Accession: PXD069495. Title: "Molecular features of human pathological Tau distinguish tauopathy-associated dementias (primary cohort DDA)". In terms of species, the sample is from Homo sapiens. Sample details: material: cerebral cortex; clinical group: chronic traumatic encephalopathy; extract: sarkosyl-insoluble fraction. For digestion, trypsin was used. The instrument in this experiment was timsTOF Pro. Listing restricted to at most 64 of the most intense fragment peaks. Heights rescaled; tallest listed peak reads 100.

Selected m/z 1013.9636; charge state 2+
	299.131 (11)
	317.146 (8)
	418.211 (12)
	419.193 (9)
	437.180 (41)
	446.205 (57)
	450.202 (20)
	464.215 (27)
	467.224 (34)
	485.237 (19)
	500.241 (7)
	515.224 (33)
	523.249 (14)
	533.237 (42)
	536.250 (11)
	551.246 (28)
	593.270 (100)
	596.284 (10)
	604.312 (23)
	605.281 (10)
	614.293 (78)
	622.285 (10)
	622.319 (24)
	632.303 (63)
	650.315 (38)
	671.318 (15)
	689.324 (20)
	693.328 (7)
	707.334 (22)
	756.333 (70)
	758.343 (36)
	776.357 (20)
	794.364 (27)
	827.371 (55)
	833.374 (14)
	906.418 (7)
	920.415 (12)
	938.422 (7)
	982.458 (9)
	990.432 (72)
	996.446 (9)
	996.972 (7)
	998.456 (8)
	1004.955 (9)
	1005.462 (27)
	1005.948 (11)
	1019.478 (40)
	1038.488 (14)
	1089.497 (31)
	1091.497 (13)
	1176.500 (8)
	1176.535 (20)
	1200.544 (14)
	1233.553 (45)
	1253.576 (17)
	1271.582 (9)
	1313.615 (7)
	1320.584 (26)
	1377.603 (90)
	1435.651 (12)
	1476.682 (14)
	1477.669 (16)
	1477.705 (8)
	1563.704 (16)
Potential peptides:
  SGATFSVGSGSVYAYGVM[+15.9949]DR (secure)
Calculated mass: 2025.9102 Da | Matched intensity: 72% | Backbone bonds with an ion: 15 of 19 | Neutral mass: 2025.913 Da | Stretches of unproven order: S1-A3, M18-R20
Fragment matches:
	299.131 (11) b4-H2O
	317.146 (8) b4
	418.211 (12) none
	419.193 (9) none
	437.180 (41) y3
	446.205 (57) b5-H2O
	450.202 (20) none
	464.215 (27) b5
	467.224 (34) none
	485.237 (19) none
	500.241 (7) none
	515.224 (33) none
	523.249 (14) a6
	533.237 (42) b6-H2O
	536.250 (11) y4
	551.246 (28) b6
	593.270 (100) y5
	596.284 (10) none
	604.312 (23) none
	605.281 (10) none
	614.293 (78) none
	622.285 (10) none
	622.319 (24) a7
	632.303 (63) b7-H2O
	650.315 (38) b7
	671.318 (15) none
	689.324 (20) b8-H2O
	693.328 (7) none
	707.334 (22) b8
	756.333 (70) y6
	758.343 (36) none
	776.357 (20) b9-H2O
	794.364 (27) b9
	827.371 (55) y7
	833.374 (14) b10-H2O
	906.418 (7) y17++
	920.415 (12) b11-H2O
	938.422 (7) b11
	982.458 (9) none
	990.432 (72) y8
	996.446 (9) none
	996.972 (7) none
	998.456 (8) none
	1004.955 (9) p-H2O++
	1005.462 (27) p-NH3++
	1005.948 (11) none
	1019.478 (40) b12-H2O
	1038.488 (14) none
	1089.497 (31) y9
	1091.497 (13) none
	1176.500 (8) none
	1176.535 (20) y10
	1200.544 (14) b13
	1233.553 (45) y11
	1253.576 (17) b14-H2O
	1271.582 (9) b14
	1313.615 (7) y13-CH4SO
	1320.584 (26) y12
	1377.603 (90) y13
	1435.651 (12) none
	1476.682 (14) y14
	1477.669 (16) none
	1477.705 (8) none
	1563.704 (16) y15